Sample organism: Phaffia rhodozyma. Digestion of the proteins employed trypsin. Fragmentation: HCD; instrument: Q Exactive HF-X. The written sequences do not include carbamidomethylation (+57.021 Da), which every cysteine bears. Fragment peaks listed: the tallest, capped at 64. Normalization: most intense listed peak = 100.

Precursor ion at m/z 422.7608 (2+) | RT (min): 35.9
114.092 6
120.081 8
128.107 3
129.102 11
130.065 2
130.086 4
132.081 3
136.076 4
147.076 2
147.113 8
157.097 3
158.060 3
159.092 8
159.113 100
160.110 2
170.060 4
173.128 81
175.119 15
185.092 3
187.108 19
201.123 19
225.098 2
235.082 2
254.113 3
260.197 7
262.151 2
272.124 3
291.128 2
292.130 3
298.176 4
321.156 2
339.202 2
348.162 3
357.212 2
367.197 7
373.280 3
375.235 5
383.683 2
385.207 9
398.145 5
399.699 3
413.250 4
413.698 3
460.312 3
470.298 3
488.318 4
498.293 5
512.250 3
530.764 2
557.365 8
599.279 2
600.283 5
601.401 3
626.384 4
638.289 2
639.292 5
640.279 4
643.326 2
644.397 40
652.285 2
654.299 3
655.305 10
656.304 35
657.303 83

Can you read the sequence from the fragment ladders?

The precursor, m/z 422.7608 with charge state 2+, has neutral mass 843.507 Da.

y ladder from the C-terminus, baseline water + proton = 19.018:
y1 147.113: +128.095 = K
y2 260.197: +113.084 = L/I
y3 373.280: +113.083 = L/I
y4 460.312: +87.032 = S
y5 557.365: +97.053 = P
y6 644.397: +87.032 = S
Last y ion to whole peptide (MH+): 200.12 = a gap (could be L/I + S, or T + V, in either order)

b ladder from the N-terminus, baseline proton = 1.007:
b2 201.123: +200.116 = a gap (could be L/I + S, or T + V, in either order)
b4 385.207: +184.084 = a gap (could be P + S, in either order)

What the steps support is [200.116]SPSLLK; they leave the rest open. I and L are not distinguished.

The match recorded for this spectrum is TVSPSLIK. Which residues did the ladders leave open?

200.116: TV, 200.116 by calculation
Peptide mass: 843.507 Da (calculated).

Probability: 99%
Peaks accounted for: 147.11 [y1], 260.20 [y2], 373.28 [y3], 460.31 [y4], 557.37 [y5], 644.40 [y6], 201.12 [b2], 385.21 [b4], 129.10 [y1-H2O], 130.09 [y1-NH3], 626.38 [y6-H2O], 367.20 [b4-H2O], 173.13 [a2], 357.21 [a4], 254.11 [internal-SPS-H2O], 272.12 [internal-SPS], 298.18 [internal-PSL]